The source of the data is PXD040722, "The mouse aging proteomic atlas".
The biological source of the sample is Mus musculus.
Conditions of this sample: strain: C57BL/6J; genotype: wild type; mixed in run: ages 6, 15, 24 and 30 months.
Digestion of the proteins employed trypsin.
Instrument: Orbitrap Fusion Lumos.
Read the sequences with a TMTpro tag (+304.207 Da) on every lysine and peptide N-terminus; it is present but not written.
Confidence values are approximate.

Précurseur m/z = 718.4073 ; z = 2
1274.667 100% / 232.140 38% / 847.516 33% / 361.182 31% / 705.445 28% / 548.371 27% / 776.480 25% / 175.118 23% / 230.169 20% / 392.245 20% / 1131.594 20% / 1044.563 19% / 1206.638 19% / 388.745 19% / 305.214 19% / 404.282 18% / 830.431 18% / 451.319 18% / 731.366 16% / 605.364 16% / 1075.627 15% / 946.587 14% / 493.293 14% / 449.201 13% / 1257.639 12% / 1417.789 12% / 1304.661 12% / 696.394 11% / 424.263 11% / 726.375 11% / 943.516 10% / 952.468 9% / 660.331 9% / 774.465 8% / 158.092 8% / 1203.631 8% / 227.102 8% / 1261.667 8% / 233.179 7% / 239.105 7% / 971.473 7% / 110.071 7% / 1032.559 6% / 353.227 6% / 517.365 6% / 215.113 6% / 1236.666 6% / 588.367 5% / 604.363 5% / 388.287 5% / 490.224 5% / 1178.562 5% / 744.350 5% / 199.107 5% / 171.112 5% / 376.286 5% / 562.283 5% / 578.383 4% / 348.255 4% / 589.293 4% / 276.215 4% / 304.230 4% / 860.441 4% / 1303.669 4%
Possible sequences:
* STIVAAVEEGR (confidence 0.99)
Matched intensity: 43%
Bond coverage: 10 of 10
Measured neutral mass: 1434.800 Da
Peptide ends: one end was not made by the enzyme
Order not shown by the fragments: none
What each peak is:
mz,ion
158.09,y1-NH3
171.11,int(VA)
175.12,y1
215.11,y2-NH3
232.14,y2
305.21,intact tag
361.18,y3
392.25,b1
490.22,y4
493.29,b2
578.38,a3
588.37,b3-H2O
589.29,y5
660.33,y6
705.45,b4
731.37,y7
776.48,b5
830.43,y8
847.52,b6
943.52,y9
946.59,b7
1044.56,y10
1075.63,b8